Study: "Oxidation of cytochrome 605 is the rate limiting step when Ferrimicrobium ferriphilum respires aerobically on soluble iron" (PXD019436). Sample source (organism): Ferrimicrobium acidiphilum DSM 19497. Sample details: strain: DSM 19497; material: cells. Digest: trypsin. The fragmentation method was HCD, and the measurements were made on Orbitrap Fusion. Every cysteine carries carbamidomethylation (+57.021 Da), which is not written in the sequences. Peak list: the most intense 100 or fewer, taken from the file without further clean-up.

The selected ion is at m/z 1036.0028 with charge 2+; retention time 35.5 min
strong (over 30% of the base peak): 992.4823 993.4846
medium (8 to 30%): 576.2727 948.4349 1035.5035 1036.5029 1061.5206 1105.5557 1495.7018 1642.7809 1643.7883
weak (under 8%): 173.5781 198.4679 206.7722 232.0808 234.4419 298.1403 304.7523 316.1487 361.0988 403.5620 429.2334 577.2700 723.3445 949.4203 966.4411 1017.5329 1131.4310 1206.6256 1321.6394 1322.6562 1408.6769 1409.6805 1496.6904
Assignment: DTVIFSSDTIPGNESAVYR (high, 90%)
Mods: none
Formula: C90H139N23O33
Theoretical neutral mass: 2069.9906 Da
Mass error: +0.2 ppm
Bonds covered: 8 of 18
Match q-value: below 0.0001
Peak assignments:
m/z 992.48: y9
m/z 1105.56: y10
m/z 1206.63: y11
m/z 1321.64: y12
m/z 1408.68: y13
m/z 1495.70: y14
m/z 1642.78: y15
m/z 316.15: b3
m/z 429.23: b4
m/z 966.44: b9
m/z 298.14: b3-H2O
m/z 948.43: b9-H2O
m/z 1061.52: b10-H2O
m/z 993.48: y9 13C
m/z 1409.68: y13 13C
m/z 1643.79: y15 13C